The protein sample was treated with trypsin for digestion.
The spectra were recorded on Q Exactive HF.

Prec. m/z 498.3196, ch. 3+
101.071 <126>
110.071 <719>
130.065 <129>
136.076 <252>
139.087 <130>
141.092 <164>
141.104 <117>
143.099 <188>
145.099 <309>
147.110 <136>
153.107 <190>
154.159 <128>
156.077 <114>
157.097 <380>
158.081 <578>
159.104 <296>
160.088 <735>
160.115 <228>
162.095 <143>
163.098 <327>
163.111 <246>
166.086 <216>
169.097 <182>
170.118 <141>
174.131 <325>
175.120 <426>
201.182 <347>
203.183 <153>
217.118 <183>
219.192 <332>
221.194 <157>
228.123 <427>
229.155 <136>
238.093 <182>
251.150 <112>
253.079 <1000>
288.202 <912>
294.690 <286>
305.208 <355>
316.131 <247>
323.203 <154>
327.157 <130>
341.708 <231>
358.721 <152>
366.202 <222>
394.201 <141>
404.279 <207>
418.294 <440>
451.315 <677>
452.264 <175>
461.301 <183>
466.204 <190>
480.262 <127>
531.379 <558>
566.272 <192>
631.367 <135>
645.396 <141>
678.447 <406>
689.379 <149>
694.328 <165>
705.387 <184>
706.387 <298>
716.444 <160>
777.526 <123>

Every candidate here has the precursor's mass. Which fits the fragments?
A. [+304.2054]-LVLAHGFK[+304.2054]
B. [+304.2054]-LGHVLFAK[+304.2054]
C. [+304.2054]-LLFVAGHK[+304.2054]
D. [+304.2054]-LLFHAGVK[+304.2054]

[+304.2054]-LLFVAGHK[+304.2054], labeled C.

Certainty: 99%
Peak annotations: 110.071 [imm(H)], 294.690 [y2++], 323.203 [y3++], 358.721 [y4++], 418.294 [b1], 451.315 [y1], 531.379 [b2], 645.396 [y3], 678.447 [b3], 716.444 [y4], 777.526 [b4]